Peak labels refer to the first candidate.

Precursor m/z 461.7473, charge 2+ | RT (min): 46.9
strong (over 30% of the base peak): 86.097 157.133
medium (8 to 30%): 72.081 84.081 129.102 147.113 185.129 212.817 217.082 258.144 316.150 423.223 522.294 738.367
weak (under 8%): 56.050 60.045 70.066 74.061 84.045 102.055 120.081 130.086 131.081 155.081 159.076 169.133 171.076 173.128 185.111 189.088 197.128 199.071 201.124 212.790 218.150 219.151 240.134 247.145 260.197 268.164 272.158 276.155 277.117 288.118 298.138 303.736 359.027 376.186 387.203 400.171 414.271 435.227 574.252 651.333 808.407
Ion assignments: {"y1 +K": 147.113, "y2 +E": 276.155, "y3 +F": 423.223, "y4 +V": 522.294, "y5 +E": 651.333, "y6 +S": 738.367, "b2 +AL": 185.129, "b3 +S": 272.158, "y1-H2O": 129.102, "y1-NH3": 130.086, "y2-H2O": 258.144, "a2": 157.133, "internal LS-CO": 173.128, "internal SE-CO": 189.088, "internal SE-H2O": 199.071, "internal LS": 201.124, "internal SE": 217.082, "internal VF-CO": 219.151, "internal VF": 247.145, "internal FE": 277.117, "internal SEV-H2O": 298.138, "internal SEV": 316.150, "internal EVF": 376.186, "Imm-S": 60.045, "Imm-V": 72.081, "Imm-E-H2O": 84.045, "Imm-K-NH3": 84.081, "Imm-L/I": 86.097, "Imm-E": 102.055, "Imm-F": 120.081}
Possible identities:
#1 ALSEVFEK - very high
Mods: none | Formula: C42H67N9O14 | Theoretical neutral mass: 921.4807 Da | Error: -0.8 ppm | Intensity explained: 86% | Bond coverage: 6 of 7 | Source protein: UDP-glucose 4-epimerase (FTRO_0070890, A0A3F3H110) | Residues: 57-64

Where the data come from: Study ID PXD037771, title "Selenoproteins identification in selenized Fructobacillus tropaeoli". The sample is from Fructobacillus tropaeoli. Sample details: strain: CRL 2034; material: cell-free extract; medium: MRSf; time: 24 h growth; extract: size-exclusion chromatography selenium peak fraction, trypsin digest. Protein digestion was performed with trypsin. Fragment spectra were generated by HCD and measured on Q Exactive HF.